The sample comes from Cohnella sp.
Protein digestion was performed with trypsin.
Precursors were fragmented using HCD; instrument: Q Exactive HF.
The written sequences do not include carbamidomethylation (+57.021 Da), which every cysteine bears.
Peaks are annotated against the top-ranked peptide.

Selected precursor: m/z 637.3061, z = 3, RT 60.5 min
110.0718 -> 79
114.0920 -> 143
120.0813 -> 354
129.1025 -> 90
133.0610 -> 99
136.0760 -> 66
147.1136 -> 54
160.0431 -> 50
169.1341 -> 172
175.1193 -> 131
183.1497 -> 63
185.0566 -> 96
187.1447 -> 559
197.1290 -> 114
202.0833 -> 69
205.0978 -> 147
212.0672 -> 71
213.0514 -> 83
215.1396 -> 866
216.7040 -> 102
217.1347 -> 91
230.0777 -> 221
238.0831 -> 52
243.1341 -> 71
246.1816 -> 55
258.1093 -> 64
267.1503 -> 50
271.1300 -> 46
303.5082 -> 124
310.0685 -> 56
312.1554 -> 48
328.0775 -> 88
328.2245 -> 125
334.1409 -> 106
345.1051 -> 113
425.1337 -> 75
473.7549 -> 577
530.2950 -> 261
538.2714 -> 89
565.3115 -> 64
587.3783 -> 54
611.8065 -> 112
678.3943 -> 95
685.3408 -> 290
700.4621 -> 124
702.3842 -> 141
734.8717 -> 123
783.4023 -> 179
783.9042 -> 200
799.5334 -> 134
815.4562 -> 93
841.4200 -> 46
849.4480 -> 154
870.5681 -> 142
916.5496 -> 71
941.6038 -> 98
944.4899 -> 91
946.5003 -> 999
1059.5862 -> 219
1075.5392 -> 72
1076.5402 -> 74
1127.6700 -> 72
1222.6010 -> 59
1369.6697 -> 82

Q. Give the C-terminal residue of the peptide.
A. R, arginine.

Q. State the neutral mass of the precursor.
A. The m/z less the proton mass (1.00728), all multiplied by 3, is 1908.896 Da.

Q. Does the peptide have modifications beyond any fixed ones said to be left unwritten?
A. No, none.

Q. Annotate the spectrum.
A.
120.08: immonium F
685.34: y10²⁺
230.08: b2
783.90: y12²⁺ 13C
783.40: y12²⁺
175.12: y1
734.87: y11²⁺
345.11: b3
611.81: y9²⁺
678.39: y5
815.46: y6
944.49: y7
538.27: y8²⁺
328.08: b3-NH3
213.05: b2-NH3
1369.67: y10
110.07: immonium H
425.13: b4-NH3
1076.54: y8 13C
1075.54: y8
212.07: b2-H2O
202.08: a2
136.08: immonium Y
565.31: y4
1222.60: y9
312.16: DPV internal

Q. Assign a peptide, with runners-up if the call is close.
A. DNDPVFFMEHLNLYR (99%)
Probable co-eluting peptide: FGEAAVLDIIVK, charge 2, m/z 637.87; its peaks: y1 147.11, b2 205.10, y2 246.18, b3 334.14, y5 587.38, y6 700.46, y7 799.53, y8 870.57, y9 941.60, y11 1127.67